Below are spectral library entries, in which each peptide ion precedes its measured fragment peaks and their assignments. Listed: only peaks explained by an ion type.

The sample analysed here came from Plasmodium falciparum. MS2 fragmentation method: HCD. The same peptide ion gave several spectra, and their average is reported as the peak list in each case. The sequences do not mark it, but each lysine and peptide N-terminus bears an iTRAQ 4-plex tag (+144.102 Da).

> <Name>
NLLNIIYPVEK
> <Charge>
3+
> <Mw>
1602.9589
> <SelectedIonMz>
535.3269
    (102.055 4) [imm(E)]
    (136.076 75) [imm(Y)]
    (145.109 13) [intact tag]
    (169.134 17) [internal-PV-CO]
    (197.129 9) [internal-PV]
    (259.154 9) [b1+]
    (291.216 58) [y1+]
    (308.695 28) [y4++]
    (390.227 3) [y5++]
    (402.249 16) [y2-H2O+]
    (420.260 40) [y2+]
    (457.327 4) [a3+]
    (519.329 24) [y3+]
    (571.372 4) [a4+]
    (598.369 6) [y4-H2O+]
    (599.367 100) [b4+]
    (616.382 61) [y4+]
    (684.455 8) [a5+]
    (712.451 57) [b5+]
    (779.447 16) [y5+]
    (825.536 9) [b6+]
Certainty: secure

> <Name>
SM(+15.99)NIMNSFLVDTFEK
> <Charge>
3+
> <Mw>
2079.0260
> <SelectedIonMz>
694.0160
    (145.108 17) [intact tag]
    (184.072 12) [internal-NS-H2O]
    (185.165 11) [internal-LV-CO]
    (199.071 3) [internal-DT-H2O]
    (202.083 11) [internal-NS]
    (207.113 8) [internal-SF-CO]
    (213.160 5) [internal-LV]
    (217.082 7) [internal-DT]
    (221.129 6) [internal-TF-CO]
    (232.141 3) [b1+]
    (233.165 7) [internal-FL-CO]
    (235.108 4) [internal-SF]
    (246.091 6) [internal-MN]
    (249.124 4) [internal-TF]
    (261.160 4) [internal-FL]
    (291.215 100) [y1+]
    (298.140 4) [internal-VDT-H2O]
    (316.151 5) [internal-VDT]
    (328.187 4) [internal-LVD]
    (379.177 5) [b2+]
    (402.248 30) [y2-H2O+]
    (420.258 54) [y2+]
    (429.223 8) [b3-CH4SO+]
    (493.221 30) [b3+]
    (542.307 14) [b4-CH4SO+]
    (567.327 47) [y3+]
    (578.310 20) [a4+]
    (606.305 84) [b4+]
    (650.365 6) [y4-H2O+]
    (668.375 56) [y4+]
    (673.347 6) [b5-CH4SO+]
    (765.391 17) [y5-H2O+]
    (783.402 69) [y5+]
    (787.389 7) [b6-CH4SO+]
    (864.462 11) [y6-H2O+]
    (874.422 6) [b7-CH4SO+]
    (882.470 43) [y6+]
    (920.410 40) [b7-H2O+]
    (938.421 32) [b7+]
    (995.556 15) [y7+]
    (1057.493 4) [a8+]
    (1067.478 12) [b8-H2O+]
    (1085.490 12) [b8+]
Certainty: secure

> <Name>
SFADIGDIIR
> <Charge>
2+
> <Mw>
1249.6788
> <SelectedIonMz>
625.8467
    (145.109 19) [intact tag]
    (158.092 6) [y1-NH3+]
    (175.119 15) [y1+]
    (204.146 7) [a1+]
    (232.141 13) [b1+]
    (379.210 7) [b2+]
    (401.287 68) [y3+]
    (422.253 5) [a3+]
    (450.248 14) [b3+]
    (565.274 99) [b4+]
    (573.335 26) [y5+]
    (616.841 17) [parent-H2O++]
    (678.358 9) [b5+]
    (686.422 100) [y6+]
    (735.380 5) [b6+]
    (801.446 26) [y7+]
    (850.406 36) [b7+]
    (872.485 25) [y8+]
    (963.490 6) [b8+]
    (1019.552 21) [y9+]
Certainty: secure